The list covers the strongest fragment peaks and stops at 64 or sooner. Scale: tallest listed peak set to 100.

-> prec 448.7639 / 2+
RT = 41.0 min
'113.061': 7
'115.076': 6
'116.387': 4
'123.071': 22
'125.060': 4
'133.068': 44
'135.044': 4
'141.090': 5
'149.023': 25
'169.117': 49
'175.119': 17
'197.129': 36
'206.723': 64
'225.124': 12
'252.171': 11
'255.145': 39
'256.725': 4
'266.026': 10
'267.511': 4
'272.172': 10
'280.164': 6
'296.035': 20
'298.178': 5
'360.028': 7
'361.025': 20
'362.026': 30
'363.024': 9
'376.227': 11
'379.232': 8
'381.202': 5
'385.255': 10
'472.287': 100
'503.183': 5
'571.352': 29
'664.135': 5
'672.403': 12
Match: no reliable match

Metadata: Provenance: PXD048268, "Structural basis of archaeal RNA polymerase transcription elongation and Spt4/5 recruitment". Taxonomy: Pyrococcus furiosus. Experimental condition: strain: HisOnly; material: His-tag affinity eluate from cell lysate; genotype: plasmid expressing 6xHis-tag only; treatment: pulldown bait: His-tag only (control); time: 12 hours growth; medium: half-strength SME with yeast extract, peptone, pyruvate; setting: 95 °C, anaerobic. Cleavage enzyme: trypsin. Instrument: Q Exactive HF.